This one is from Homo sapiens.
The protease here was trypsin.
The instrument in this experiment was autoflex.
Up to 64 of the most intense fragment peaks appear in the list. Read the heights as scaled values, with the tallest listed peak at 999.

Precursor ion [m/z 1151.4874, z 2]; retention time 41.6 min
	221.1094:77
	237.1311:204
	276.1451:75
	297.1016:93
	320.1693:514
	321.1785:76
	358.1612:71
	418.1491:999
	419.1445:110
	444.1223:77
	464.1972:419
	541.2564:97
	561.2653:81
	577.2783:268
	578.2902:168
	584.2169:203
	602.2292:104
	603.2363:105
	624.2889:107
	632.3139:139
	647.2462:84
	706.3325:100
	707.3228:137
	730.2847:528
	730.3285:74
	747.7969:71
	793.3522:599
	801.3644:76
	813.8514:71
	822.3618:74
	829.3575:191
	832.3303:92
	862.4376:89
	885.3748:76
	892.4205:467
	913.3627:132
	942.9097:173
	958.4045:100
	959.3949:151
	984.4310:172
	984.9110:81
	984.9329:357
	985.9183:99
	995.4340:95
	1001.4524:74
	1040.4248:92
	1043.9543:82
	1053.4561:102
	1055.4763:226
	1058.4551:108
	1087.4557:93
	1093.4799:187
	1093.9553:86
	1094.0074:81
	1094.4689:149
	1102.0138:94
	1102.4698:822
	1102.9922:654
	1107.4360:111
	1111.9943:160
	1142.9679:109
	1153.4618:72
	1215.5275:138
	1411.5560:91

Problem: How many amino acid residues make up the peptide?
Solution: Number of residues: 20.

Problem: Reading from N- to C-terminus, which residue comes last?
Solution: Lysine, written K.

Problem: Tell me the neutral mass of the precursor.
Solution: Multiplying (m/z − 1.00728) by 2 gives a neutral mass of 2300.960 Da.

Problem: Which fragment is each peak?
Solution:
y4: 464.1972
y5: 577.2783
y6: 706.3325
y7: 793.3522
y8: 892.4205
y9: 1055.4763
y10: 1215.5275
y14^2: 822.3618
y17^2: 942.9097
b2: 237.1311
b3: 418.1491
b5: 602.2292
b7: 730.2847
b8: 829.3575
b9: 958.4045
b10: 1087.4557
y14-NH3^2: 813.8514
y16-H2O^2: 885.3748
y18-H3PO4^2: 984.4310
b3-H3PO4: 320.1693
b5-H2O: 584.2169
b7-H3PO4: 632.3139
a8: 801.3644
precursor-NH3^2: 1142.9679
int. VEE: 358.1612
int. PSGAVE: 541.2564
y18-H3PO4^2+i: 984.9329

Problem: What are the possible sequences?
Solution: VHT(ph)PSGAVEEC(cam)YVSELDSDK
Estimated probability: 0.99

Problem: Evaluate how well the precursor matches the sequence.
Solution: We calculate m/z 1151.4827, so the error is +4.1 ppm.